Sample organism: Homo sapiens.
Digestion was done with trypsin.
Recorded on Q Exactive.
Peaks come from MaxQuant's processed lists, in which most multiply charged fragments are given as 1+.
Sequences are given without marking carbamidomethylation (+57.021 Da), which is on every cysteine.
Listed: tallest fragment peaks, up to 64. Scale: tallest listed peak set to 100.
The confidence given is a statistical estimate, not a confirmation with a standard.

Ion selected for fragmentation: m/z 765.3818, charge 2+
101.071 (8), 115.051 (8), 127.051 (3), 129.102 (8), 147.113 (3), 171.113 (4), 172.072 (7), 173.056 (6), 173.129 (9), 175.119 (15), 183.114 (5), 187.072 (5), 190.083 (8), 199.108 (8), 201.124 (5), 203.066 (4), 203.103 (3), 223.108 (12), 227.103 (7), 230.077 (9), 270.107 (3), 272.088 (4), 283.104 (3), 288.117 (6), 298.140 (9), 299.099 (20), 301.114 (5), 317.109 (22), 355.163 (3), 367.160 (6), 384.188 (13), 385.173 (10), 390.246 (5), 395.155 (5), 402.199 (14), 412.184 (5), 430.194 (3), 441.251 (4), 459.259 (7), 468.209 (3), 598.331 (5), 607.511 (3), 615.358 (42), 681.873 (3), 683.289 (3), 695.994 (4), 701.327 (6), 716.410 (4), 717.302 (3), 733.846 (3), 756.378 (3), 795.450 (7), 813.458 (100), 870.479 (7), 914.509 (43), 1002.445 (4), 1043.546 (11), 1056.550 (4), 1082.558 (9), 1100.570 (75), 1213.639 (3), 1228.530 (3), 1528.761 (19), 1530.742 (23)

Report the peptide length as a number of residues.
Residues: 16.

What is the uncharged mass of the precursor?
Neutral mass = 2 × (m/z − 1.00728) = 1528.749 Da.

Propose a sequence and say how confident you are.
GGDSIGETPTPGASKR - 99%

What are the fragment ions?
- 115.051: b2
- 171.113: internal IG
- 173.056: internal GD
- 173.129: internal SI-28
- 175.119: y1
- 183.114: internal SI-18
- 187.072: internal GE
- 199.108: internal TP
- 201.124: internal SI
- 203.066: internal DS
- 230.077: b3
- 270.107: internal GET-18
- 288.117: internal GET
- 299.099: b4-18
- 317.109: b4
- 385.173: internal GETP
- 390.246: y3
- 402.199: a5
- 412.184: b5-18
- 430.194: b5
- 598.331: y6-17
- 615.358: y6
- 716.410: y7
- 717.302: b8
- 756.378: parent-18(2+)
- 795.450: y8-18
- 813.458: y8
- 914.509: y9
- 1043.546: y10
- 1082.558: y11-18
- 1100.570: y11